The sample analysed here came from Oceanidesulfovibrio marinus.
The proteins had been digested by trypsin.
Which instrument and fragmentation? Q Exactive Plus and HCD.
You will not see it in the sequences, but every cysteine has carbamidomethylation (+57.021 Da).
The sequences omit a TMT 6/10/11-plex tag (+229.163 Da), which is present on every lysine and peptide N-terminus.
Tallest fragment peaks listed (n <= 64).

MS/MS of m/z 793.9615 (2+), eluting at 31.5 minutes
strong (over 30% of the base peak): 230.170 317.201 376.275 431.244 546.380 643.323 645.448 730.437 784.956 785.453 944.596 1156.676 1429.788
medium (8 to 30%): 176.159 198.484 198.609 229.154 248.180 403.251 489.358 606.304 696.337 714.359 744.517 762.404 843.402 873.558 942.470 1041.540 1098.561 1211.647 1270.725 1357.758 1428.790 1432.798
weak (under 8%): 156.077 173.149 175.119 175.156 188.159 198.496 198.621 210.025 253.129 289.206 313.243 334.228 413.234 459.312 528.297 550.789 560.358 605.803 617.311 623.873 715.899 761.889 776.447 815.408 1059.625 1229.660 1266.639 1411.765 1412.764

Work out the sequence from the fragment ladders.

Converting the precursor at m/z 793.9615 (2+) to neutral mass gives 1585.908 Da.

From the C-terminus, the y series, with water plus one proton (19.018) as its origin:
y1 376.275: +357.257 = K(+229.16)
y2 489.358: +113.083 = L/I
y3 546.380: +57.022 = G
y4 645.448: +99.068 = V
y5 744.517: +99.069 = V
y6 873.558: +129.041 = E
y7 944.596: +71.038 = A
y8 1059.625: +115.029 = D
y9 1156.676: +97.051 = P
y10 1270.725: +114.049 = N
Delta mass, final y ion to intact peptide (MH+): 316.19 = S with the terminal +229.16

With a proton (1.007) as the starting point, the b ladder from the N-terminus reads:
b1 317.201: +316.194 = S with the terminal +229.16
b2 431.244: +114.043 = N
b3 528.297: +97.053 = P
b4 643.323: +115.026 = D
b5 714.359: +71.036 = A
b6 843.402: +129.043 = E
b7 942.470: +99.068 = V
b8 1041.540: +99.070 = V
b9 1098.561: +57.021 = G
b10 1211.647: +113.086 = L/I
What is left from the last b ion to MH+ less water: 357.26 = K(+229.16)

The spectrum matches SNPDAEVVGLK, whose calculated mass is 1585.908 Da. Note that the steps do not separate L from I.

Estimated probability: 99%
Interpreted peaks: intact tag at 230.170 | b2 at 431.244 | b4 at 643.323 | y3 at 546.380 | y1 at 376.275 | y7 at 944.596 | y9 at 1156.676 | b1 at 317.201 | parent-17(2+) at 785.453 | y4 at 645.448 | parent-18(2+) at 784.956 | b6 at 843.402 | b7 at 942.470 | b8 at 1041.540 | y5 at 744.517 | a2 at 403.251 | y2 at 489.358 | b9 at 1098.561 | b5 at 714.359 | b10 at 1211.647 | y6 at 873.558 | y10 at 1270.725 | b2-18 at 413.234 | b3 at 528.297 | a1 at 289.206 | y8 at 1059.625 | a6 at 815.408